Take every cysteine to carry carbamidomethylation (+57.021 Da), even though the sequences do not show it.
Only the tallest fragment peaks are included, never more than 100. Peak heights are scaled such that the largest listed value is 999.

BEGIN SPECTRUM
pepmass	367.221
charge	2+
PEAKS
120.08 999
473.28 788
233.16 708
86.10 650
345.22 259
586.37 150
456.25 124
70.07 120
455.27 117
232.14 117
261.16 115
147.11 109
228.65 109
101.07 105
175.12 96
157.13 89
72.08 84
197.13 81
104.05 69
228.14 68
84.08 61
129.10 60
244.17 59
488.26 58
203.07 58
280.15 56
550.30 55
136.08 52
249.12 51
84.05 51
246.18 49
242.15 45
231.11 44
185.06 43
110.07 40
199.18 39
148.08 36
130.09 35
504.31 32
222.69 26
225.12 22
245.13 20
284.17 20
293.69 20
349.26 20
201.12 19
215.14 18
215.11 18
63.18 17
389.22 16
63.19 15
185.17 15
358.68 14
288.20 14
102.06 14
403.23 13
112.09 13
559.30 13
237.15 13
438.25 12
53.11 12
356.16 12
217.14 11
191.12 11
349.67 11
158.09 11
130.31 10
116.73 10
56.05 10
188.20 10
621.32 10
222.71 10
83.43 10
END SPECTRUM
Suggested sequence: FLGALGR
Certainty: 70%
Not ruled out: FLGAIGR - 25%
Leucine and isoleucine cannot be told apart here.
Peak assignments under the best match: 86.10 is imm L/I, 112.09 is imm R-NH3, 120.08 is imm F, 158.09 is y1-NH3, 175.12 is y1, 215.11 is y2-NH3, 232.14 is y2, 233.16 is a2, 237.15 is y5++, 242.15 is internal-LGA, 261.16 is b2, 293.69 is y6++, 345.22 is y3, 389.22 is b4, 473.28 is y5, 586.37 is y6

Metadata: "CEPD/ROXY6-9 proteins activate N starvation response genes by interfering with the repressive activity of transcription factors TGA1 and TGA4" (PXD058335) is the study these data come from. Organism(s): Arabidopsis thaliana. Sample details: strain: Col-0; material: root; treatment: biotin 150 µM, 1 h; extract: streptavidin pull-down of biotinylated proteins. Digestion of the proteins employed trypsin. Data acquired on Q Exactive HF. Note that fragments of known charge are reported as if singly charged.